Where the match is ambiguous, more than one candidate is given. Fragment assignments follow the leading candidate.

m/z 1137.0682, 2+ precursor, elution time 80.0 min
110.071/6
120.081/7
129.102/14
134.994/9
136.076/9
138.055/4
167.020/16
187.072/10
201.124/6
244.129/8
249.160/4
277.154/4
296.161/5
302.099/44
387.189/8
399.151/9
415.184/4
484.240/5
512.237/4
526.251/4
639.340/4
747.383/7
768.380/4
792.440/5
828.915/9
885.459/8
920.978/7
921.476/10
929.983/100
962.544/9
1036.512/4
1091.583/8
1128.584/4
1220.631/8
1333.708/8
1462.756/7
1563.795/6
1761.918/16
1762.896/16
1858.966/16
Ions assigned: 792.440 -> y7; 962.544 -> y9; 1091.583 -> y10; 1220.631 -> y11; 1333.708 -> y12; 1462.756 -> y13; 1563.795 -> y14; 1761.918 -> y16; 1858.966 -> y17; 929.983 -> y17²⁺; 187.072 -> b2; 302.099 -> b3; 415.184 -> b4; 512.237 -> b5; 920.978 -> y17-H2O²⁺; 921.476 -> y17-NH3²⁺; 387.189 -> a4; 484.240 -> a5; 249.160 -> int(YL-CO); 277.154 -> int(YL); 296.161 -> int(PPT); 526.251 -> int(PPTTE); 639.340 -> int(PPTTEL); 136.076 -> imm(Y)
Proposed peptide: GEDLPPTTELEEGLRNGVYLA
Confidence: 0.99
Mods: none | Molecular formula: C99H157N25O36 | Precursor mass error: -0.2 ppm | Matched intensity: 70% | Bonds covered: 11 of 20 | Species: Homo sapiens

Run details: The study's record names Escherichia coli and Homo sapiens. Experimental condition: strain: A549; material: cells. The peptides went into the measurement without being digested by a protease. Fragment spectra were generated by HCD and measured on Orbitrap Exploris 480.